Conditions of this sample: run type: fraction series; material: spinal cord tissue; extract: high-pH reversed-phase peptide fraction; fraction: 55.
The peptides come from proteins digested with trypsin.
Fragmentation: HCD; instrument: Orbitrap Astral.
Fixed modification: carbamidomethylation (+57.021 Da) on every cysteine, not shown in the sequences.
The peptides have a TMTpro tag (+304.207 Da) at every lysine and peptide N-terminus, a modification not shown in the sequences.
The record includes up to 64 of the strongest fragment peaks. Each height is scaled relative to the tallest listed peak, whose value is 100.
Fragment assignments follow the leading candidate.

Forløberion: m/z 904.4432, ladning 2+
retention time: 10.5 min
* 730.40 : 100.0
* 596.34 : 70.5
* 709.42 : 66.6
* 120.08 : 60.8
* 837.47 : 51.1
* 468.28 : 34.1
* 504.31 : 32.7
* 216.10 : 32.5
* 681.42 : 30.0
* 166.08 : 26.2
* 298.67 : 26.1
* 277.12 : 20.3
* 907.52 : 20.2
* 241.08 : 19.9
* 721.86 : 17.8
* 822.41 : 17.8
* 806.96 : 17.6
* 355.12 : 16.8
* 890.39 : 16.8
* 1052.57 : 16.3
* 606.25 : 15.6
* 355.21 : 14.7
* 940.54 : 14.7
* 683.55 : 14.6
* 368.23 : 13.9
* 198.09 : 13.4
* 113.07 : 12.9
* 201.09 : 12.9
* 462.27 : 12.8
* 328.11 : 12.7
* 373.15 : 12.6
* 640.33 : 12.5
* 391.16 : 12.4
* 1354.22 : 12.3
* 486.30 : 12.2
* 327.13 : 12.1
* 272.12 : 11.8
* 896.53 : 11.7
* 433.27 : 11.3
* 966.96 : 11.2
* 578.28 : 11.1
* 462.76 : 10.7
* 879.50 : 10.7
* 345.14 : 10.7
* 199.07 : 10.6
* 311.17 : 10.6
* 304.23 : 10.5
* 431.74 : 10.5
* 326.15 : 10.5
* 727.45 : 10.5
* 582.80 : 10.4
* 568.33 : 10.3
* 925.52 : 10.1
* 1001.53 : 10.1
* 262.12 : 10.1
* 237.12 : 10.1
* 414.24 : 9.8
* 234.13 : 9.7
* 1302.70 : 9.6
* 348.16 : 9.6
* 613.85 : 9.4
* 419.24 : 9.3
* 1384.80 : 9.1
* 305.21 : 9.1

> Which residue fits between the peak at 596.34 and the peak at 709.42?
Subtraction gives 113.08, which matches the residue mass of leucine or isoleucine (L/I) (113.08).

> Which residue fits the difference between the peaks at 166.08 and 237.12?
The observed gap, 71.04, agrees with the residue mass of alanine (A), 71.04.

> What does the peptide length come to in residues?
Residue count: 12.

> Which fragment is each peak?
[(166.08, "y1"), (237.12, "y2"), (468.28, "b1"), (596.34, "b2"), (709.42, "b3"), (837.47, "b4"), (1052.57, "b6"), (348.16, "y3-H2O"), (681.42, "a3"), (327.13, "internal SQE-H2O"), (345.14, "internal SQE"), (391.16, "internal ENF"), (120.08, "F immonium"), (305.21, "whole tag")]

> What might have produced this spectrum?
1. YQLQSQENFEAF, 0.99

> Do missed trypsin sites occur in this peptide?
Missed cleavages: none.

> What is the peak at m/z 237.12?
m/z 237.12 is due to y2, that is, the last 2 residues (AF), charge 1+.

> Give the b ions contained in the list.
b1, b2, b3, b4 and b6.

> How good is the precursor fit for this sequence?
The theoretical m/z is 904.4447, which gives an error of -1.7 ppm.